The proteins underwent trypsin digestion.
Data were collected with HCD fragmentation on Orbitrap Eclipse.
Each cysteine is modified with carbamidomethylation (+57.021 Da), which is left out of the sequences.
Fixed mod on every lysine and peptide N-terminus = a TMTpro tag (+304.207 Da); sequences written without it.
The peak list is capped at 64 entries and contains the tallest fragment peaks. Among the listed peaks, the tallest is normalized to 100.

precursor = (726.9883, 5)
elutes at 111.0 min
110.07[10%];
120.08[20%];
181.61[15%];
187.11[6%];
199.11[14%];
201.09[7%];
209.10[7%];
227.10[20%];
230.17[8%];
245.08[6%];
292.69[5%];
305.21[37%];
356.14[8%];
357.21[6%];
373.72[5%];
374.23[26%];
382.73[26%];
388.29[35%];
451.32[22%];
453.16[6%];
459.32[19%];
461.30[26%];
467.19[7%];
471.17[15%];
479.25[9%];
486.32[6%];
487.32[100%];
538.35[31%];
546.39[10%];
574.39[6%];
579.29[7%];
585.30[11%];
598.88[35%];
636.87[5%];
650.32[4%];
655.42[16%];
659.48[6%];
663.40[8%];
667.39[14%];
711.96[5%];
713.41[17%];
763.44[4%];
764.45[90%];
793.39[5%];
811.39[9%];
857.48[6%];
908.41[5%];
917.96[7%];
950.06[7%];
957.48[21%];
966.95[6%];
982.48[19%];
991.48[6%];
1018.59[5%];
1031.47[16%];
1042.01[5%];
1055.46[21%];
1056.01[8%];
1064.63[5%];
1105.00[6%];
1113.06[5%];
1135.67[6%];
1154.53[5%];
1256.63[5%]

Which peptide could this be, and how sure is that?
S(ph)LPEEDVAEIQHAEEFLIKPESK
Confidence: confident
Not ruled out: none

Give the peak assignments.
  451.32 y1+
  538.35 y2+
  667.39 y3+
  764.45 y4+
  382.73 y4++
  598.88 y5++
  655.42 y6++
  711.96 y7++
  950.06 y11++
  1018.59 y12++
  585.30 b2+
  811.39 b4+
  1055.46 b6+
  1154.53 b7+
  966.95 b14++
  1031.47 b15++
  1105.00 b16++
  373.72 y4-H2O++
  487.32 b2-H3PO4+
  713.41 b4-H3PO4+
  793.39 b4-H2O+
  957.48 b6-H3PO4+
  1256.63 b9-H3PO4+
  917.96 b14-H3PO4++
  982.48 b15-H3PO4++
  1056.01 b16-H3PO4++
  199.11 int PE-CO
  201.09 int AE
  209.10 int HA
  227.10 int PE
  245.08 int ED
  356.14 int PEE
  467.19 int HAEE
  471.17 int PEED
  546.39 int IK
  659.48 int LIK
  110.07 immonium H
  120.08 immonium F
  305.21 intact tag

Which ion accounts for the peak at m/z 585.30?
It is b2+ at m/z 585.30: the first 2 residues (SL), charge 1+.